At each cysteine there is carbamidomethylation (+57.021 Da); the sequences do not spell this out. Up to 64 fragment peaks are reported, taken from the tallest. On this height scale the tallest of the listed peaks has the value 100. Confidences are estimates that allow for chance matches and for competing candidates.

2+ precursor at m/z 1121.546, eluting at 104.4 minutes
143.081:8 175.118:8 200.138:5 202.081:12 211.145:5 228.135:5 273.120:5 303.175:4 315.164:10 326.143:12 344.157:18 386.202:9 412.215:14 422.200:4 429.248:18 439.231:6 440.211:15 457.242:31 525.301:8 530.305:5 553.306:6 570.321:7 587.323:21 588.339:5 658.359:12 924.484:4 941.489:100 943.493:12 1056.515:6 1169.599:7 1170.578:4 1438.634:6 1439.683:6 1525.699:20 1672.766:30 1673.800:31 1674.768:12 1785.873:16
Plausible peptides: {"AASNIIFSN[Ammonia-loss]GDLDPWAGGGIQR": 0.70}
Neutral mass: 2241.077 Da
Assignments: 143.08: b2, 175.12: y1, 200.14: internal NI-CO, 202.08: internal SN, 228.14: internal NI, 273.12: internal ASN, 303.18: y2, 315.16: internal SNI, 326.14: b4-H2O, 344.16: b4, 386.20: internal ASNI, 439.23: b5-H2O, 440.21: b5-NH3, 457.24: b5, 530.31: y5, 570.32: b6, 587.32: y6, 658.36: y7, 941.49: y9, 1056.52: y10, 1169.60: y11, 1525.70: y15, 1672.77: y16

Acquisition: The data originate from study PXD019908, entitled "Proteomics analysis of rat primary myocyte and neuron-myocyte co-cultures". The sample material stems from Rattus norvegicus. Cleavage enzyme: trypsin. The experiment used Q Exactive as its mass spectrometer.